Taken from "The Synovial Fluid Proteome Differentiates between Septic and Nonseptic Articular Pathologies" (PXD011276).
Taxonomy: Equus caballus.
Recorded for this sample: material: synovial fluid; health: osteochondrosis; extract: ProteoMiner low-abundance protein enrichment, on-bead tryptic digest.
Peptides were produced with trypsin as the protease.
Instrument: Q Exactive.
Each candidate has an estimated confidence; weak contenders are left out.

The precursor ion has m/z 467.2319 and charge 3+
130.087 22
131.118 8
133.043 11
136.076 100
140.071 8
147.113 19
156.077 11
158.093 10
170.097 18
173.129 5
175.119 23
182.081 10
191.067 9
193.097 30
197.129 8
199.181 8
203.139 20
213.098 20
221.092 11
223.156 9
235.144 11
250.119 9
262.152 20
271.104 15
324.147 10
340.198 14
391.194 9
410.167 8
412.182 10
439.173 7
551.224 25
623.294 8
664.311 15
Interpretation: WHDALLLC(+57.02)ESR
Certainty: 99%
Modifications: carbamidomethylation on C8; Mass error: +1.7 ppm; Matched intensity: 27%; Bonds covered: 8 of 10; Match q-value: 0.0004; Protein's organism: Equus caballus; Order not fixed by the main ion series: W1-H2, A4-L5
Interpreted peaks: 175.119: y1 | 262.152: y2 | 391.194: y3 | 551.224: y4 | 664.311: y5 | 324.147: b2 | 439.173: b3 | 623.294: b5 | 158.093: y1-NH3 | 133.043: C(cam) immonium